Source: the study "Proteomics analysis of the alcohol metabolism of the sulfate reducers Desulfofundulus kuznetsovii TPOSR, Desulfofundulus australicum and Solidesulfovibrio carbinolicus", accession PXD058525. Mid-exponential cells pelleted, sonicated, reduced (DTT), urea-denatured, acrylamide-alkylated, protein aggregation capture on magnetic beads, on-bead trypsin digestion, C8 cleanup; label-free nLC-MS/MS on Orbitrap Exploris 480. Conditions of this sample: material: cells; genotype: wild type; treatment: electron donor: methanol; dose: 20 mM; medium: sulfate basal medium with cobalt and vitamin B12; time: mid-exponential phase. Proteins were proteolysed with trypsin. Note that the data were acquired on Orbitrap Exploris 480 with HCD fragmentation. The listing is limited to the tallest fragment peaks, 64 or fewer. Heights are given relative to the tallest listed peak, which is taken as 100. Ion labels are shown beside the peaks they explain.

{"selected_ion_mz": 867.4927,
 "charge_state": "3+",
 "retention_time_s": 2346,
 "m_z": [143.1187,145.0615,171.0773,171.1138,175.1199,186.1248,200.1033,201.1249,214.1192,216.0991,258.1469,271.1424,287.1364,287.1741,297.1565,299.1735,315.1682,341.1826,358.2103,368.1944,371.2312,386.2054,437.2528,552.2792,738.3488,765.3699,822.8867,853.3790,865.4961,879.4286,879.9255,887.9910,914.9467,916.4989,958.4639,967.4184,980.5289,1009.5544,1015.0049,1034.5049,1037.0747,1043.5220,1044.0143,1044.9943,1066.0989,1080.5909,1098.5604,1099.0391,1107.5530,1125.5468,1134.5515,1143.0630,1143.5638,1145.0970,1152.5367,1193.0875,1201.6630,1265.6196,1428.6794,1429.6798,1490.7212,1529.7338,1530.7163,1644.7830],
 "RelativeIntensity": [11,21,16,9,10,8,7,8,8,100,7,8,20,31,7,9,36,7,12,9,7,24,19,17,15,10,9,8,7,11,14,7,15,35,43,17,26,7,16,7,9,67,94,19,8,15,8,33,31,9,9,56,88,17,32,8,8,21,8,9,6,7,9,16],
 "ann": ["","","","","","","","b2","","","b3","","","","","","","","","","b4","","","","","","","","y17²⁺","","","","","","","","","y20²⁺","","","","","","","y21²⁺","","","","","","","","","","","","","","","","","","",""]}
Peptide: VTGIVINSSPVEIAGLHVDPVVLGSK, about even
Neutral mass: 2599.456 Da
Apparently also in the isolation window: SGAVAQGLSAINTYLGKNDADDYVR (3+, m/z 866.77): b2 145.0615, y1 175.1199, b3 216.0991, b4 315.1682, b5 386.2054, y3 437.2528, y4 552.2792, y6 738.3488, y7 853.3790, y8 967.4184, y10 1152.5367, y11 1265.6196, y12 1428.6794, y13 1529.7338